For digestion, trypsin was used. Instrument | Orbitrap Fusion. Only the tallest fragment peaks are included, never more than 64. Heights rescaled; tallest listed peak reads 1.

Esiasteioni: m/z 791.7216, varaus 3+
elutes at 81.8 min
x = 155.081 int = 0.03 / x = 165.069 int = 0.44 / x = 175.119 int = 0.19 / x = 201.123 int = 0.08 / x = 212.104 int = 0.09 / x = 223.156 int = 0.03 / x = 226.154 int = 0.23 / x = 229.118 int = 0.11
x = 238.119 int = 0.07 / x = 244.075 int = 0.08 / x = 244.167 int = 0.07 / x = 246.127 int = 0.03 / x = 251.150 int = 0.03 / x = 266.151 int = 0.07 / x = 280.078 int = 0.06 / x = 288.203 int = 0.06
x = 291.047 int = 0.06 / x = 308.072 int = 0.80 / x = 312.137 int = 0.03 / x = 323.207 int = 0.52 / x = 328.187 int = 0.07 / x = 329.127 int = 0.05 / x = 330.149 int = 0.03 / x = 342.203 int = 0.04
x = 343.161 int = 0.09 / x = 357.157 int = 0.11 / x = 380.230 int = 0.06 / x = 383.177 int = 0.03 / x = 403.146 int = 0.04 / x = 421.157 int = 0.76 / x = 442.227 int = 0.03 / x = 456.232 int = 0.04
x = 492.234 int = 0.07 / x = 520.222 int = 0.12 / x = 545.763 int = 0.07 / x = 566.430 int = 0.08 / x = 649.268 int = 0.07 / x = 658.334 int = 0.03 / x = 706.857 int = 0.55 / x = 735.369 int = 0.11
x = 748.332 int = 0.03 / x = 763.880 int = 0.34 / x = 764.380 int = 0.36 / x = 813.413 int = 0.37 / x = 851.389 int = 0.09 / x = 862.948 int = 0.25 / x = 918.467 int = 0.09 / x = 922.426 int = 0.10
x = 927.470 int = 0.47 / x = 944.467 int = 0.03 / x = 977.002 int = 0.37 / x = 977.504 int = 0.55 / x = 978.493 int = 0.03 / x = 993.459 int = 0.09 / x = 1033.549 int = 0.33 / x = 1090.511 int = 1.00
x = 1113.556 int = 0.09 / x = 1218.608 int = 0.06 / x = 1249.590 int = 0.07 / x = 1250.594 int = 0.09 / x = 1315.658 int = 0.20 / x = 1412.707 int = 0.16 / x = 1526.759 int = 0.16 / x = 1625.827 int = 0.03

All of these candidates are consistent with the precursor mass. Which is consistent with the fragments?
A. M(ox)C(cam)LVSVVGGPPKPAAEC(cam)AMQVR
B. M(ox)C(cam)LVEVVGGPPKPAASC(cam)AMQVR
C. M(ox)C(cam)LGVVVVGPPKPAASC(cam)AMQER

Best fit: B

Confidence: 99%
Peak identities: 1090.51: y10, 308.07: b2, 421.16: b3, 706.86: y13²⁺, 977.50: y19²⁺+i, 323.21: internal PPK, 927.47: y18²⁺, 977.00: y19²⁺, 813.41: y16²⁺, 764.38: y15²⁺+i, 763.88: y15²⁺, 1033.55: y20²⁺, 862.95: y17²⁺, 226.15: internal PK, 1315.66: y12, 175.12: y1, 1412.71: y13, 1526.76: y15, 520.22: b4, 357.16: b3-CH4SO, 735.37: y14²⁺, 229.12: internal VE, 922.43: y8, 918.47: y18-H2O²⁺, 1113.56: y21²⁺, 993.46: y9, 212.10: internal GGP, 851.39: y7, 244.08: b2-CH4SO, 201.12: internal VE-CO, 328.19: internal VEV, 649.27: b5, 545.76: y10²⁺, 492.23: a4, 380.23: internal GPPK, 280.08: a2, 1218.61: y11, 342.20: internal LVE, 403.15: b3-H2O, 658.33: y12²⁺, 155.08: internal GP, 748.33: b6, 1625.83: y16